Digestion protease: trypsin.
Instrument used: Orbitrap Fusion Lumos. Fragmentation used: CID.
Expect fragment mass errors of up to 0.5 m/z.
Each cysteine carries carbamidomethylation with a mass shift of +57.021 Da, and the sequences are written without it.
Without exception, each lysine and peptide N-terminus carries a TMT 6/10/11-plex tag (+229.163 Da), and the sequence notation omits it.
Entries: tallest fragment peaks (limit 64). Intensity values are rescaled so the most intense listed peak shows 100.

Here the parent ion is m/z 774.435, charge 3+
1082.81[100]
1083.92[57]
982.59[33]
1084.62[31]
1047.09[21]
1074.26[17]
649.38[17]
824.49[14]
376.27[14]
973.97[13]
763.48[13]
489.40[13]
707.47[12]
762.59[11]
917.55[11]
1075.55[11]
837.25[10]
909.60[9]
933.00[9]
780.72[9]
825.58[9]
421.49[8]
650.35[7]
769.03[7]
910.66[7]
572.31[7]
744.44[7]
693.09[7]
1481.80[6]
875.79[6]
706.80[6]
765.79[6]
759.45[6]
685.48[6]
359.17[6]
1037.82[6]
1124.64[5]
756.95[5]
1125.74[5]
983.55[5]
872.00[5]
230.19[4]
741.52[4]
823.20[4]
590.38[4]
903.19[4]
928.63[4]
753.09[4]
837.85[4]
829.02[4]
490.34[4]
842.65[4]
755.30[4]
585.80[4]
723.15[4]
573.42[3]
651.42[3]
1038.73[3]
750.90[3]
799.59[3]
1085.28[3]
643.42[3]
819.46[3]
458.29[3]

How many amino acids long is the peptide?
It contains 15 residues.

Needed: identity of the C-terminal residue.
Lysine (K).

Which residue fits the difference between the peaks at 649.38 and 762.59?
Gap: 113.21 | Match: leucine or isoleucine (L/I) | Residue mass: 113.08

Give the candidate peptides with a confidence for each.
EVNLRPQMSQFLCLK
How sure: 0.99

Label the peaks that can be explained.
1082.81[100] [n/a]
1083.92[57] [n/a]
982.59[33] [n/a]
1084.62[31] [n/a]
1047.09[21] [n/a]
1074.26[17] [n/a]
649.38[17] [y3]
824.49[14] [b5-NH3]
376.27[14] [y1]
973.97[13] [b14(2+)]
763.48[13] [n/a]
489.40[13] [y2]
707.47[12] [n/a]
762.59[11] [y4]
917.55[11] [n/a]
1075.55[11] [n/a]
837.25[10] [b12(2+)]
909.60[9] [y5]
933.00[9] [y13(2+)]
780.72[9] [b11(2+)]
825.58[9] [b5-NH3 iso1]
421.49[8] [b5(2+)]
650.35[7] [y3 iso1]
769.03[7] [n/a]
910.66[7] [n/a]
572.31[7] [b3]
744.44[7] [y4-H2O]
693.09[7] [n/a]
1481.80[6] [n/a]
875.79[6] [y12(2+)]
706.80[6] [n/a]
765.79[6] [n/a]
759.45[6] [n/a]
685.48[6] [b4]
359.17[6] [b1]
1037.82[6] [n/a]
1124.64[5] [y7]
756.95[5] [n/a]
1125.74[5] [n/a]
983.55[5] [n/a]
872.00[5] [n/a]
230.19[4] [n/a]
741.52[4] [n/a]
823.20[4] [n/a]
590.38[4] [b8-H2O(2+)]
903.19[4] [n/a]
928.63[4] [n/a]
753.09[4] [n/a]
837.85[4] [n/a]
829.02[4] [n/a]
490.34[4] [y2 iso1]
842.65[4] [n/a]
755.30[4] [n/a]
585.80[4] [n/a]
723.15[4] [n/a]
573.42[3] [b3 iso1]
651.42[3] [n/a]
1038.73[3] [n/a]
750.90[3] [n/a]
799.59[3] [n/a]
1085.28[3] [n/a]
643.42[3] [n/a]
819.46[3] [n/a]
458.29[3] [b2]

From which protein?
Proto-oncogene vav (VAV1, P15498), residues 59 to 73.